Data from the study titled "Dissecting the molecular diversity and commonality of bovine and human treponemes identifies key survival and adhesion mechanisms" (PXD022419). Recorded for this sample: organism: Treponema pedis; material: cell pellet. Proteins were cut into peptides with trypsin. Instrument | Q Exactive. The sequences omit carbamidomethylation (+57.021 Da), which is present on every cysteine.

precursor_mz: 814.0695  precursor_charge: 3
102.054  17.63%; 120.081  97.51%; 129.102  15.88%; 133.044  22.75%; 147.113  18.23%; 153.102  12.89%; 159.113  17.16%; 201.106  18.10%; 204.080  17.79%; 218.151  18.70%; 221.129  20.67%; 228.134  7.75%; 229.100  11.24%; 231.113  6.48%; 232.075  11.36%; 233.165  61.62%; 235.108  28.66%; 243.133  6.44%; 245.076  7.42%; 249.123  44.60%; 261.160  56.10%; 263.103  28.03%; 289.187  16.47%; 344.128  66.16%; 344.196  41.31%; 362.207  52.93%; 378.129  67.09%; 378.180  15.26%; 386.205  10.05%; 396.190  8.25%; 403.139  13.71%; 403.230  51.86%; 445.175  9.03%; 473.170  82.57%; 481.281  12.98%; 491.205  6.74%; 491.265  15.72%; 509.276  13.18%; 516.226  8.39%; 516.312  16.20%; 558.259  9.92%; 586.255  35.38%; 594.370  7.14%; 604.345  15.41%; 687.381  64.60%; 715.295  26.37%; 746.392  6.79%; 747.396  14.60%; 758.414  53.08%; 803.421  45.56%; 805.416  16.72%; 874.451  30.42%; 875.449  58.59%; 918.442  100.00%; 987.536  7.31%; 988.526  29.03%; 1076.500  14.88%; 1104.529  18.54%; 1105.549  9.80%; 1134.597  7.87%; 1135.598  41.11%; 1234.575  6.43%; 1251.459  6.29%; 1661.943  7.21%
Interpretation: LFTFLPMDEIESVCAGNINAAK
Match confidence: 99%
Molecular formula: C108H170N26O34S2
Calculated mass: 2439.1814 Da
Precursor mass error: +2.2 ppm
Bonds covered: 11 of 21
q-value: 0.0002
Stretches of unproven order: L1-F2, L5-V13, G16-N17
Labelled peaks: 102.05 = imm E, 120.08 = imm F, 129.10 = y1-H2O+, 133.04 = imm C(cam), 147.11 = y1+, 201.11 = int PM-CO, 204.08 = int CA-CO, 218.15 = y2+, 221.13 = int FT-CO, 228.13 = int NI, 229.10 = int PM, 231.11 = int FT-H2O, 232.08 = int CA, 233.17 = a2+, 243.13 = int EI, 245.08 = int DE, 249.12 = int FT, 261.16 = b2+, 289.19 = y3+, 344.13 = int PMD, 344.20 = y7++, 362.21 = b3+, 378.18 = int FTF-H2O, 386.21 = y4-NH3+, 396.19 = int FTF, 403.14 = int CAGN, 403.23 = y4+, 473.17 = int PMDE, 481.28 = a4+, 491.27 = b4-H2O+, 509.28 = b4+, 516.31 = y5+, 586.26 = int PMDEI, 604.35 = b5-H2O+, 687.38 = y7+, 715.30 = int PMDEIE, 758.41 = y8+, 918.44 = y9+, 1076.50 = b9-H2O+